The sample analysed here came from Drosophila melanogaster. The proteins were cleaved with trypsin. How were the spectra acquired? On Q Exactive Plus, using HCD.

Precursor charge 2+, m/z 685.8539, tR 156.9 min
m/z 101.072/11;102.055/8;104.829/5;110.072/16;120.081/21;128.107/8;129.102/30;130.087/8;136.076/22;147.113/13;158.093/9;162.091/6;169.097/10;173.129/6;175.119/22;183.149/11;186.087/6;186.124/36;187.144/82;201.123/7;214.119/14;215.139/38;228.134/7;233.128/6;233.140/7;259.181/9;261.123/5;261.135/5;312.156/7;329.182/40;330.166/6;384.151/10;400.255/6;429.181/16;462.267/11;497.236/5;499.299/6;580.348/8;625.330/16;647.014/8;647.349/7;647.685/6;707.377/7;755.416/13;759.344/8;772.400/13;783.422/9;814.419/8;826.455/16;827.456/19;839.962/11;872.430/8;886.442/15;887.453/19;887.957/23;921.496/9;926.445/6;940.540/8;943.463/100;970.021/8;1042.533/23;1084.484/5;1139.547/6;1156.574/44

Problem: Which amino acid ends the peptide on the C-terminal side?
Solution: Arginine, written R.

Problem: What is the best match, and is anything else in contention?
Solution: TLNVGNFYSSLR (near certain)

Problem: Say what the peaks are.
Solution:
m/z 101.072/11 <?>;102.055/8 <?>;104.829/5 <?>;110.072/16 <?>;120.081/21 <Imm-F>;128.107/8 <?>;129.102/30 <?>;130.087/8 <?>;136.076/22 <Imm-Y>;147.113/13 <?>;158.093/9 <y1-NH3>;162.091/6 <?>;169.097/10 <?>;173.129/6 <int(SL-CO)>;175.119/22 <y1>;183.149/11 <?>;186.087/6 <?>;186.124/36 <int(NV-CO)>;187.144/82 <a2>;201.123/7 <int(SL)>;214.119/14 <int(NV)>;215.139/38 <b2>;228.134/7 <int(LN)>;233.128/6 <?>;233.140/7 <?>;259.181/9 <?>;261.123/5 <?>;261.135/5 <?>;312.156/7 <b3-NH3>;329.182/40 <b3>;330.166/6 <?>;384.151/10 <?>;400.255/6 <?>;429.181/16 <?>;462.267/11 <y4>;497.236/5 <?>;499.299/6 <?>;580.348/8 <?>;625.330/16 <y5>;647.014/8 <?>;647.349/7 <?>;647.685/6 <?>;707.377/7 <?>;755.416/13 <?>;759.344/8 <?>;772.400/13 <y6>;783.422/9 <?>;814.419/8 <?>;826.455/16 <?>;827.456/19 <?>;839.962/11 <?>;872.430/8 <?>;886.442/15 <y7>;887.453/19 <?>;887.957/23 <?>;921.496/9 <?>;926.445/6 <y8-NH3>;940.540/8 <?>;943.463/100 <y8>;970.021/8 <?>;1042.533/23 <y9>;1084.484/5 <?>;1139.547/6 <y10-NH3>;1156.574/44 <y10>